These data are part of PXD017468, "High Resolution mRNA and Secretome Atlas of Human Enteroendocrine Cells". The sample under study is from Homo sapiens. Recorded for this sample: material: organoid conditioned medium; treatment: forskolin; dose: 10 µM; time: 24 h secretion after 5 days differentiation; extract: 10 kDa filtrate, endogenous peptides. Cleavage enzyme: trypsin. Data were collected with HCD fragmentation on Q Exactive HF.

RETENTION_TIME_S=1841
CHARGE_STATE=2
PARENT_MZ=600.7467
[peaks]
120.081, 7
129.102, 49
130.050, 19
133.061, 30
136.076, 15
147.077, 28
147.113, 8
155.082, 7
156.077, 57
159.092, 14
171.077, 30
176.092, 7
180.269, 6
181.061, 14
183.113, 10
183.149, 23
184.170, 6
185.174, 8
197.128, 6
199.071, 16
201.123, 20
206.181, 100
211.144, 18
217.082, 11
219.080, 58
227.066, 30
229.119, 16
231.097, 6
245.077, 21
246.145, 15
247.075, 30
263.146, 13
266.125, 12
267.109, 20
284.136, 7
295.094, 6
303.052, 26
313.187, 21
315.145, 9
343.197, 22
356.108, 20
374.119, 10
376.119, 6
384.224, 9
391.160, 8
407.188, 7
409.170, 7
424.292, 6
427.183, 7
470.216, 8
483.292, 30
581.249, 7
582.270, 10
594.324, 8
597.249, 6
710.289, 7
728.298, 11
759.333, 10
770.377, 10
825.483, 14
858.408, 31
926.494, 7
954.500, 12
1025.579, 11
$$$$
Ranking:
- EDEVEEWQH (prob. 0.99)
Calculated mass: 1199.4731 Da; Error: +4.8 ppm; Matched intensity: 22%; Backbone bonds with an ion: 6 of 8; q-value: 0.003; Source protein: Ezrin (EZR, P15311); Protein positions: 439-447; Organism: Homo sapiens; Neutral mass: 1199.479 Da; Cleavage: one end was not made by the enzyme; Residues the ladder does not order: E1-D2
Fragment matches: y1+ 156.077, b2-H2O+ 227.066, b2+ 245.077, y2-NH3+ 267.109, b3-H2O+ 356.108, imm W 159.092, y2-H2O+ 266.125, y5+ 728.298, a2+ 217.082, b3+ 374.119, y3+ 470.216, y4-H2O+ 581.249, y2+ 284.136, y5-H2O+ 710.289